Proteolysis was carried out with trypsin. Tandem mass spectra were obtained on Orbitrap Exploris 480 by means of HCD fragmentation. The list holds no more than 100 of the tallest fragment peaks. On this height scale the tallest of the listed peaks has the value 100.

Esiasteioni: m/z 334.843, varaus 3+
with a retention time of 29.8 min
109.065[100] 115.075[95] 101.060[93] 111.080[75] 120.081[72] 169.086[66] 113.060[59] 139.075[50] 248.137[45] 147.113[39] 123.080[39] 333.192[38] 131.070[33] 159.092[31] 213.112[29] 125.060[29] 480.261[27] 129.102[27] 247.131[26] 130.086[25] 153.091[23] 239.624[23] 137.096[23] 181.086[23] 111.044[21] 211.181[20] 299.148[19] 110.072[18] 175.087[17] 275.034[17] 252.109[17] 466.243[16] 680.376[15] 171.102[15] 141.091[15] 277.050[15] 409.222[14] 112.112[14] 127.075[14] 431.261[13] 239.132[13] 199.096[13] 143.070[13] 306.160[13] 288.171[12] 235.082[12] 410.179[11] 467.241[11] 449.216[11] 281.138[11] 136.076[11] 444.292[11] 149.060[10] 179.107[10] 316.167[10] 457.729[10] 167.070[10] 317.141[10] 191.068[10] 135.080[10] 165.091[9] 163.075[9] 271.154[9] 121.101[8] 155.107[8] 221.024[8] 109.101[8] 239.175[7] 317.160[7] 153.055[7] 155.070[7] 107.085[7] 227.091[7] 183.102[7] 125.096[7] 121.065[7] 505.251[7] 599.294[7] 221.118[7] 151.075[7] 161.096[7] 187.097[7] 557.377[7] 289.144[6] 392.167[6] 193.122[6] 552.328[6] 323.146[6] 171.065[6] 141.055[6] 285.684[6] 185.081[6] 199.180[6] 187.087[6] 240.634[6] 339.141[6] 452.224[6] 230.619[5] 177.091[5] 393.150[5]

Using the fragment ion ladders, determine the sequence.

Precursor record: m/z 334.843 | charge 3+ | neutral mass 1001.507 Da.

Series: y; read from: C-terminus; start: water plus a proton (19.018):
y1 147.113: +128.095 = K
y2 333.192: +186.079 = W
y3 480.261: +147.069 = F
y5 680.376: +200.115 = a gap that could be L/I + S, or T + V
Remainder from the last y ion to MH+: 322.14 = an open gap

Beginning at a proton (1.007), read the b ions from the N-terminus:
b ion 323.146: +322.139 = an open gap
b ion 410.179: +87.033 = S

Across the two ladders, b 410.179 to the complement of y 480.261: 113.08 = L/I

These steps get as far as (322.139 Da)SLFWK, leaving the gaps open. Each L may be isoleucine.

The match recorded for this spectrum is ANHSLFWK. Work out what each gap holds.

- ANH: calculated 322.139, observed 322.139
Whole peptide: calculated 1001.508 Da, measured 1001.507.

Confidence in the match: secure
Marked peaks: 147.113 -> y1, 333.192 -> y2, 480.261 -> y3, 240.634 -> y3^2, 680.376 -> y5, 409.222 -> y6^2, 466.243 -> y7^2, 323.146 -> b3, 410.179 -> b4, 129.102 -> y1-18, 130.086 -> y1-17, 316.167 -> y2-17, 457.729 -> y7-17^2, 392.167 -> b4-18, 393.150 -> b4-17, 505.251 -> b5-18, 110.072 -> imm H, 120.081 -> imm F, 159.092 -> imm W